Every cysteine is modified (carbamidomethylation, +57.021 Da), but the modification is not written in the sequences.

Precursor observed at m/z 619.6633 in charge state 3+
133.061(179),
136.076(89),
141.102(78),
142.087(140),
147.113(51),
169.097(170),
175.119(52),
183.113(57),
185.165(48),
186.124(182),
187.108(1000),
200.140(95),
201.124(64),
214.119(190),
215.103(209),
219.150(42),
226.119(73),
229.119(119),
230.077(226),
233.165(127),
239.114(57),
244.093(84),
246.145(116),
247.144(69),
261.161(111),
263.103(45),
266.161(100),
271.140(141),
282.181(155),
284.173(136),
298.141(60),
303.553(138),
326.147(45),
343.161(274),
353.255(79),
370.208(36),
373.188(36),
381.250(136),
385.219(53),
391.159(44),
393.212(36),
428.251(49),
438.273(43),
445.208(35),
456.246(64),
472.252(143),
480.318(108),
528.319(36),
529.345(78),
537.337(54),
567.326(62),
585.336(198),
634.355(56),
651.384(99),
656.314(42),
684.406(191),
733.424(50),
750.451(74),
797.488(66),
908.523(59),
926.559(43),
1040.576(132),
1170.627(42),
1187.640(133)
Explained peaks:
mz,ion
147.113,y1
284.173,y2
385.219,y3
472.252,y4
585.336,y5
684.406,y6
797.488,y7
1040.576,y9
1187.640,y10
215.103,b2
266.161,y2-H2O
567.326,y5-H2O
908.523,y8-NH3
1170.627,y10-NH3
187.108,a2
326.147,STH internal
343.161,LDN internal
391.159,FDQ internal
456.246,LDNI internal
Putative peptide: DVLDNIFDQLVLSTHK
Assignment confidence: almost certain, 99%
Lower-ranked matches: none
PTMs: none | Chemical formula: C83H133N21O27 | Mass error: +0.0 ppm | Explained intensity: 43% | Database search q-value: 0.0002 | Observed mass: 1855.968 Da

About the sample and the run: The biological material was derived from Staphylococcus aureus. The study asks how a phage-resistant clinical Staphylococcus aureus strain of sequence type 239 responds to infection with a Herelleviridae phage. Exponential cultures were either infected with phage vB_SauM-515A1 at MOI 10 or left uninfected for 30 min, in three biological replicates, and analysed by proteomics alongside transcriptomics. Conditions of this sample: strain: SA191REV (sequence type 239); material: cells; medium: LB. Protease used: trypsin. Instrument of acquisition: Q Exactive HF.